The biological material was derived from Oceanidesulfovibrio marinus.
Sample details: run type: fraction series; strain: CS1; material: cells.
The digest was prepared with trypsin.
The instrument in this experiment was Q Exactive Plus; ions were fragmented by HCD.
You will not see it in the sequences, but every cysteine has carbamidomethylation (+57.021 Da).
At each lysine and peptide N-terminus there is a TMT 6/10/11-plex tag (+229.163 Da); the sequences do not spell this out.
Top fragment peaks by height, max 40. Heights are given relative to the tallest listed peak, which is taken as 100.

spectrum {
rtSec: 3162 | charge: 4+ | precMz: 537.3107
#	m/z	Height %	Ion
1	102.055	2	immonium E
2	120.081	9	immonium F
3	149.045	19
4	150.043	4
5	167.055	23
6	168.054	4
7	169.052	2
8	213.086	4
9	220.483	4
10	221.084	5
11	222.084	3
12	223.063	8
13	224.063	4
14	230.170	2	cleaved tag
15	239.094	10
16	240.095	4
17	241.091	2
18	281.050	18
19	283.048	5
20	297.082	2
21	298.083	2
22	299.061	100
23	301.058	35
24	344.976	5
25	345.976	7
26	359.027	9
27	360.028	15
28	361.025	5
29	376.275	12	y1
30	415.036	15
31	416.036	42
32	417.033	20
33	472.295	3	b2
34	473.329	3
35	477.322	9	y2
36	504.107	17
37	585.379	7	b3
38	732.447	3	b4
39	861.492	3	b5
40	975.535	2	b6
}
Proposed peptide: ELLFENPDIAANLTK
Posterior probability: 90%
Modifications: only the fixed ones | Chemical formula: C92[13C]8H162N20[15N]2O29 | Monoisotopic mass: 2145.2087 Da | Mass error: +2.3 ppm | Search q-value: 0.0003 | Protein match: Adenylosuccinate lyase (DQK91_02565, A0A6P1ZM09) | Location: 406-420 | Precursor neutral mass: 2145.214 Da | Order taken from the database: E1-L2, P7-L13